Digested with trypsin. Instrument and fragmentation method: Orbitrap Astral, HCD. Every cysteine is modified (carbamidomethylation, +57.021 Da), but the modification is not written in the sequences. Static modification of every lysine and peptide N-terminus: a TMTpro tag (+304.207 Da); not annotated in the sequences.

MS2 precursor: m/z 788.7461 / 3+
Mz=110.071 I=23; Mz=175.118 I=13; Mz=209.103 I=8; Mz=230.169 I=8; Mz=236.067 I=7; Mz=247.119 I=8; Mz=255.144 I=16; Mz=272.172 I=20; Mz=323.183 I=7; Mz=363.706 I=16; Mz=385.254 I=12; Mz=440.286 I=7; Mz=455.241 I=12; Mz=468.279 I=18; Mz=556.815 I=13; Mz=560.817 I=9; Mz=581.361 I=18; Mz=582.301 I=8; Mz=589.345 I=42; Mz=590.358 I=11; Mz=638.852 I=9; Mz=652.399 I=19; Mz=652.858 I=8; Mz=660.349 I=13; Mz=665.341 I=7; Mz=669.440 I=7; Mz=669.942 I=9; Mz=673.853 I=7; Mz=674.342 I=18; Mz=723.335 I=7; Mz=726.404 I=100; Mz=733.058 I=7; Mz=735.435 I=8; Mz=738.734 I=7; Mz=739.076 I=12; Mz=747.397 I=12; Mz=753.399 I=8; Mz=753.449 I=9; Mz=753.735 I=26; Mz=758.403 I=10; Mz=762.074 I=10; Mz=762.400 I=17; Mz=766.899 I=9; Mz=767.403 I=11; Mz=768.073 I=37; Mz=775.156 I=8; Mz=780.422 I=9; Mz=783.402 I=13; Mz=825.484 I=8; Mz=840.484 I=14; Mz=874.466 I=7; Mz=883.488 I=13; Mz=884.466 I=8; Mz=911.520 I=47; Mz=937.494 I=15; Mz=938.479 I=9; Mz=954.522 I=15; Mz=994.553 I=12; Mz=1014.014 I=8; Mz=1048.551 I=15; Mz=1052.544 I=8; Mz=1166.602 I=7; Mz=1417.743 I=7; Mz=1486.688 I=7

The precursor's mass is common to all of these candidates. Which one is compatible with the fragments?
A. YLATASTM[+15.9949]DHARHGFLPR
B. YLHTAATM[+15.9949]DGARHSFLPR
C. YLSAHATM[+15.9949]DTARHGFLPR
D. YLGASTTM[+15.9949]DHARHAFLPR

A, which is YLATASTM[+15.9949]DHARHGFLPR. The b and y ions that match come to 11 for A, 5 for B, 8 for C and 5 for D.

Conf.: very strong, 99%
Ions assigned:
110.07  imm(H)
175.12  y(1)
209.10  HA internal
255.14  y(2)-NH3
272.17  y(2)
363.71  y(6) 2+
385.25  y(3)
440.29  a(1)
455.24  HGFL internal
468.28  b(1)
581.36  b(2)
589.35  y(5)
652.40  b(3)
726.40  y(6)
735.44  b(4)-H2O
753.45  b(4)
911.52  b(6)
994.55  b(7)-H2O